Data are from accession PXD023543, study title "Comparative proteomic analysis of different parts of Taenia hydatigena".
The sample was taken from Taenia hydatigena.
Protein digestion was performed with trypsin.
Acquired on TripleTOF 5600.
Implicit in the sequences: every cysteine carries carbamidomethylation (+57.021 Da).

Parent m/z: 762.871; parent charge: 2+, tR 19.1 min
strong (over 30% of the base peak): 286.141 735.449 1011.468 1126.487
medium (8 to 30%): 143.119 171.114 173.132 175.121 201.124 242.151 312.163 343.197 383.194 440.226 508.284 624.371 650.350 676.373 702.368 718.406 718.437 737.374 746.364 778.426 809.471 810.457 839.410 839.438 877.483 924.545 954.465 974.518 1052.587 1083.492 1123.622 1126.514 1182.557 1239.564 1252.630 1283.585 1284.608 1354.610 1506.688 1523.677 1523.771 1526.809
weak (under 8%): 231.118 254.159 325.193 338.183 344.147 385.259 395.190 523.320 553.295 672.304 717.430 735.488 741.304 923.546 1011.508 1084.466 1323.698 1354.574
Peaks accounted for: 175.121 -> y1 | 1083.492 -> y10 | 1182.557 -> y11 | 242.151 -> b2 | 343.197 -> b3 | 325.193 -> b3-18
Interpretation: LQTVGCEFGVTTGR, fairly confident, 90%
PTMs: only the fixed ones
Formula: C64H105N19O22S
Theoretical neutral mass: 1523.7402 Da
Intensity explained: 9%
Backbone bonds with an ion: 4 of 13
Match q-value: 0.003
Source protein: Adenylosuccinate synthetase (TcWFU_000557, A0ABR4QJR7)
Observed mass: 1523.727 Da
Stretches of unproven order: L1-Q2, G5-G13